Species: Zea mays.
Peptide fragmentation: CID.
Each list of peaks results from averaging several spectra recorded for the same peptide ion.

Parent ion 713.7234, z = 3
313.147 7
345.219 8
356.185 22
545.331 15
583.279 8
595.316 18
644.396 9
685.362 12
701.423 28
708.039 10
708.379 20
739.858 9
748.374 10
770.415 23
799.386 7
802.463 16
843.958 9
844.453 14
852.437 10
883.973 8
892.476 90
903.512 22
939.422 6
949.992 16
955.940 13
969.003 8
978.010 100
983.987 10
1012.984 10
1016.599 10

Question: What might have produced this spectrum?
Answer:
#1 AIGNPFGLDHTLTTGVISGLR (0.99)

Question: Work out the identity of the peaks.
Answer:
| m/z | ion |
|---|---|
| 978.01 | y19(2+) |
| 892.48 | y17(2+) |
| 701.42 | y7 |
| 770.42 | b8 |
| 903.51 | y9 |
| 356.19 | b4 |
| 708.38 | parent-NH3(3+) iso1 |
| 802.46 | y8 |
| 545.33 | y5 |
| 844.45 | y16(2+) iso1 |
| 685.36 | y13(2+) |
| 1016.60 | y10 |
| 708.04 | parent-NH3(3+) |
| 748.37 | b15(2+) |
| 843.96 | y16(2+) |
| 644.40 | y6 |
| 739.86 | b15-NH3(2+) |
| 345.22 | y3 |
| 969.00 | y19-H2O(2+) |
| 883.97 | y17-NH3(2+) |
| 583.28 | b6-NH3 |

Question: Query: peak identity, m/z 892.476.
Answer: You are looking at y17(2+) at m/z 892.476, which corresponds to the last 17 residues (PFGLDHTLTTGVISGLR), charge 2+.

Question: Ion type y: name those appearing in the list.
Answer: y3, y5, y6, y7, y8, y9, y10, y13, y16, y17 and y19.

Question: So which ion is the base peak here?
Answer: The ion at m/z 978.010 is y19(2+), corresponding to the last 19 residues (GNPFGLDHTLTTGVISGLR), charge 2+.